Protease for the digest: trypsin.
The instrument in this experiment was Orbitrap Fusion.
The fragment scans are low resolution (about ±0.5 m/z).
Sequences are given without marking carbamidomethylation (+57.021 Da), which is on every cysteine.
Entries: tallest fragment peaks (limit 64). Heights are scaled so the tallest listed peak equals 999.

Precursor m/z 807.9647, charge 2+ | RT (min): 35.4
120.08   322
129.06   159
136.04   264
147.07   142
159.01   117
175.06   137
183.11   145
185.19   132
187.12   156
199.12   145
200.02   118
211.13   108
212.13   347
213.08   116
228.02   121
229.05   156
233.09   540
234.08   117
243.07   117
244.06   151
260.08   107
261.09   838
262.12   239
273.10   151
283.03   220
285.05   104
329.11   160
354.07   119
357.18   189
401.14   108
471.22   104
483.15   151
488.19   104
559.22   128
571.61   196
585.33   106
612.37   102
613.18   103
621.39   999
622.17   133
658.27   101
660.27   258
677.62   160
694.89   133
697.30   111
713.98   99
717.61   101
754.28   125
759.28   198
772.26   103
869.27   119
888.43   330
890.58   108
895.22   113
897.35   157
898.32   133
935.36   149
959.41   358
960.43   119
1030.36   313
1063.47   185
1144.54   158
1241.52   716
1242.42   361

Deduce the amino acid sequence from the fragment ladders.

A neutral mass of 1613.915 Da follows from the precursor at m/z 807.9647 with charge 2+.

y series, read from the C-terminus, beginning at water plus a proton (19.018):
y1 175.06: +156.04 = R
y? 488.19: +313.13 = a gap, left open
y? 559.22: +71.03 = A
y? 660.27: +101.05 = T
y? 759.28: +99.01 = V
y? 888.43: +129.15 = E
y? 959.41: +70.98 = A
y? 1030.36: +70.95 = A
y? 1144.54: +114.18 = N
y? 1241.52: +96.98 = P
Taking the last y ion from MH+ leaves 373.40 = a gap, left open

Here is the b series, read from the N-terminus and starting from a proton (1.007):
b2 261.09: +260.08 = a gap consistent with E + M, or F + L/I, or L/I + M(+15.99), or P + Y
b4 471.22: +210.13 = a gap consistent with L/I + P
b5 585.33: +114.11 = N

b 261.09 plus y 1241.52 differs from the neutral mass plus two protons by 113.32 = L/I

Reading, N- to C-terminus: <gap 260.08>LPNAAEVTA<gap 313.13>R (unresolved stretches are given as masses). Leu and Ile weigh the same, so both are written L.

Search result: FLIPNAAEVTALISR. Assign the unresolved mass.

Gap 260.08 -> FL (260.152)
Gap 313.13 -> LIS (313.200)
Total: 1613.914 Da calculated, 1613.915 Da from the precursor.

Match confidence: 0.99
Peaks accounted for:
175.06 → y1+
488.19 → y4+
559.22 → y5+
660.27 → y6+
759.28 → y7+
888.43 → y8+
959.41 → y9+
1030.36 → y10+
1144.54 → y11+
1241.52 → y12+
621.39 → y12++
261.09 → b2+
471.22 → b4+
585.33 → b5+
243.07 → b2-H2O+
233.09 → a2+
244.06 → y2-H2O+ or b2-NH3+
960.43 → y9+ M+1
1242.42 → y12+ M+1